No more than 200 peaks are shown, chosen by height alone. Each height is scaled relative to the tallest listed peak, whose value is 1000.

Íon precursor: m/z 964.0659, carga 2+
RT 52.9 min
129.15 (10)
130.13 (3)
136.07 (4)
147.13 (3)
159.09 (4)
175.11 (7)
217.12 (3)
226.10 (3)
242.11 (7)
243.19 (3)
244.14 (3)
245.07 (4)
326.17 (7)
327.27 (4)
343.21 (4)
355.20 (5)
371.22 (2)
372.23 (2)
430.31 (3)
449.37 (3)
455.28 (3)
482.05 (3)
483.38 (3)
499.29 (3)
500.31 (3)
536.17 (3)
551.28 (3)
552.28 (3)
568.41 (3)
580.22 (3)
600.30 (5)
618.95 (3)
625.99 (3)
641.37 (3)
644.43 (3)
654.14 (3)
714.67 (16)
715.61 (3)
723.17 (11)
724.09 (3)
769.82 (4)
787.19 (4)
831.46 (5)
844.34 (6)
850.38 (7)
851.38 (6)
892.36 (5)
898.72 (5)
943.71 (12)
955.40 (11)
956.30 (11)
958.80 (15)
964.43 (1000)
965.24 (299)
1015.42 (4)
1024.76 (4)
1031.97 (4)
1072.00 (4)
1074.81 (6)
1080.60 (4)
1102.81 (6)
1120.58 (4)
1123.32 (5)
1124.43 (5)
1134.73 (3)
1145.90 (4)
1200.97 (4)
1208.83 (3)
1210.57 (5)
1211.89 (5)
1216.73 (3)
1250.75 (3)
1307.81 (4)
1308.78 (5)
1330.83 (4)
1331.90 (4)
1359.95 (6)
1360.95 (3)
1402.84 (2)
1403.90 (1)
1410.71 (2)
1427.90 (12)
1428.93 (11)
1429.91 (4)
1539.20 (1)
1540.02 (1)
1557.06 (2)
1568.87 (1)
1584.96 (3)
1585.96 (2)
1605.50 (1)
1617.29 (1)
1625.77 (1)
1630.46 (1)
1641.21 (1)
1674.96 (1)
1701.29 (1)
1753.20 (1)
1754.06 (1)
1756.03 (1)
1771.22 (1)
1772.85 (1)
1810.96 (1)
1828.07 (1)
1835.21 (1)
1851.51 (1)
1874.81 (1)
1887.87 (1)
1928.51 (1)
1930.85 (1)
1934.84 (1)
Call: AGLLQPPVRIVSQPQPAR [99%]
Chemical formula: C86H147N27O23
Precursor mass error: +0.5 ppm
From protein: Cell division cycle and apoptosis regulator protein 1 (CCAR1, Q8IX12)
Protein's organism: Homo sapiens
Stretches of unproven order: A1-G2, V8-Q13, P14-Q15, P16-A17
Explained peaks:
723.17	y13++
955.40	prec-H2O++
129.15	b2
242.11	b3
175.11	y1
326.17	y3-NH3
1359.95	b13
355.20	b4
343.21	y3
787.19	y14++
1360.95	b13 isotope
483.38	b5
551.28	y5-NH3
455.28	a5
1584.96	b15
568.41	y5
1250.75	y11
625.99	y11++
580.22	b6
1585.96	b15 isotope
1753.20	b17

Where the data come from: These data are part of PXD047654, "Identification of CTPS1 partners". This sample is of Homo sapiens origin. Recorded for this sample: strain: HEK293T; material: cells; extract: GFP-Trap immunoprecipitate, on-bead tryptic digest. The proteins were cleaved with trypsin. Peptides were fragmented with HCD and the spectra were recorded on Orbitrap Fusion. The fragment scans are low resolution (about ±0.5 m/z).